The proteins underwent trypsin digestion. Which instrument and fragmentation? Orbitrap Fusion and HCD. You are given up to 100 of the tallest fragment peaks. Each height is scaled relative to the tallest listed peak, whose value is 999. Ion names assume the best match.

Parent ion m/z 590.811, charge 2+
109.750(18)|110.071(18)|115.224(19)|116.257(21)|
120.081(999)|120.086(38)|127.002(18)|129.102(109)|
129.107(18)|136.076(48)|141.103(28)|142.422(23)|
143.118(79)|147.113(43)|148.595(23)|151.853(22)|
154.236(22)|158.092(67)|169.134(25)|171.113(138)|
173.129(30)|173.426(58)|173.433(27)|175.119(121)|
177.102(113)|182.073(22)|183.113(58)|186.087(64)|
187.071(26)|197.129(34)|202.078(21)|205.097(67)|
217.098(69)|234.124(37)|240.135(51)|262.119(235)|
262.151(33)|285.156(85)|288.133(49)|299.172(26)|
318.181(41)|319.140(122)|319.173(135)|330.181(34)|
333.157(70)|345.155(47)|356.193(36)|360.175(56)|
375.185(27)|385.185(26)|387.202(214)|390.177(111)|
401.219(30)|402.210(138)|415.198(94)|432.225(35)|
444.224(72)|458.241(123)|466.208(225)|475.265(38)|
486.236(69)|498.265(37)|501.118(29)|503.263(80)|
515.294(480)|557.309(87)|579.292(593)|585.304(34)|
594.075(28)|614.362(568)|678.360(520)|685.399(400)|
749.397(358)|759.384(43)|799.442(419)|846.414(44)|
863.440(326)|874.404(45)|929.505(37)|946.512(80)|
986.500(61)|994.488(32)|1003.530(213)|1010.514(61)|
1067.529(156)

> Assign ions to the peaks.
y1 175.119
y2 262.151
y3 319.173
y4 466.208
y5 579.292
y6 678.360
y7 749.397
y8 863.440
y9 1010.514
y10 1067.529
b2 171.113
b3 318.181
b4 432.225
b5 503.263
y1-NH3 158.092
y4-CH4SO 402.210
y5-CH4SO 515.294
y6-CH4SO 614.362
y7-CH4SO 685.399
y8-CH4SO 799.442
y8-NH3 846.414
y9-CH4SO 946.512
y10-CH4SO 1003.530
b4-NH3 415.198
b5-NH3 486.236
b6-NH3 585.304
a2 143.118
a5 475.265
internal GF-CO 177.102
internal NA 186.087
internal GF 205.097
internal FN-CO 234.124
internal FN 262.119
internal NAV 285.156
internal GFN 319.140
internal FNA 333.157
internal GFNA 390.177
immonium F 120.081

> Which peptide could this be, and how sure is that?
LGFNAVIM(ox)GSR (high)

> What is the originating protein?
UspA domain-containing protein (BVRB_4g093390, A0A0J8BEJ7, Beta vulgaris), residues 183 to 193.

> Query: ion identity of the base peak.
m/z 120.081 is due to immonium F, that is, the immonium ion of phenylalanine.

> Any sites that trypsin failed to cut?
None.

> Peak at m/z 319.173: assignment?
m/z 319.173, ion y3, the last 3 residues (GSR), charge 1+.